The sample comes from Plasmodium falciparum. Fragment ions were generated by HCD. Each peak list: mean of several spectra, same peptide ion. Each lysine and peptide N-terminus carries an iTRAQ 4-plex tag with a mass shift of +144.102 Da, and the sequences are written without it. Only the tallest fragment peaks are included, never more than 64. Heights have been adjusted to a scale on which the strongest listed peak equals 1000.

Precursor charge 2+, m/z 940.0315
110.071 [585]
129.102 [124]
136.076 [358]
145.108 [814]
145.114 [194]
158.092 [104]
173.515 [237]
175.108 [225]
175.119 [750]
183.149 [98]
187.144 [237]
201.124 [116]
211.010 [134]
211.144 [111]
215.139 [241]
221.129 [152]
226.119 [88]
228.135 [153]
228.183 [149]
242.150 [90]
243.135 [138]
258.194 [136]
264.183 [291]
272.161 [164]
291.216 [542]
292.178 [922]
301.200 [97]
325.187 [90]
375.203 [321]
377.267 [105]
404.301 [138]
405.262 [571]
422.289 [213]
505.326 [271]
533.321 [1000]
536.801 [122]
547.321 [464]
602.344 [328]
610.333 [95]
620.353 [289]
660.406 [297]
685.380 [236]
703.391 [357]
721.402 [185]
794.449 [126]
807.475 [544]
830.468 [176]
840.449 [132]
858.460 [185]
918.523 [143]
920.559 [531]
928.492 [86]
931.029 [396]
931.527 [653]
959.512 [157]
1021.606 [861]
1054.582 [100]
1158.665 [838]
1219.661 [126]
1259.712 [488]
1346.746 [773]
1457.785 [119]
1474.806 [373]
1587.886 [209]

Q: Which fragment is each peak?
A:
175.12: y(1)+
547.32: y(5)+
660.41: y(6)+
807.48: y(7)+
920.56: y(8)+
1021.61: y(9)+
1158.67: y(10)+
1259.71: y(11)+
1346.75: y(12)+
1474.81: y(13)+
1587.89: y(14)+
794.45: y(14)++
292.18: b(1)+
405.26: b(2)+
533.32: b(3)+
620.35: b(4)+
721.40: b(5)+
858.46: b(6)+
959.51: b(7)+
536.80: b(8)++
1219.66: b(9)+
610.33: b(9)++
158.09: y(1)-NH3+
1457.79: y(13)-NH3+
602.34: b(4)-H2O+
703.39: b(5)-H2O+
840.45: b(6)-H2O+
1054.58: b(8)-H2O+
264.18: a(1)+
377.27: a(2)+
505.33: a(3)+
830.47: a(6)+
931.03: prec-H2O++
931.53: prec-NH3++
187.14: int TL-CO
215.14: int TL
242.15: int LQ
272.16: int LGT
110.07: imm. H
145.11: whole tag

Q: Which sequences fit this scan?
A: FLQSTHTLFLGTTLR (prob. 99%)

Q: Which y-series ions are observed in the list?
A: y1, y5, y6, y7, y8, y9, y10, y11, y12, y13 and y14.

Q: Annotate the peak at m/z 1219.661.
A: Ion: b(9)+. m/z: 1219.661. Corresponds to the first 9 residues (FLQSTHTLF), charge 1+.

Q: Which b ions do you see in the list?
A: b1, b2, b3, b4, b5, b6, b7, b8 and b9.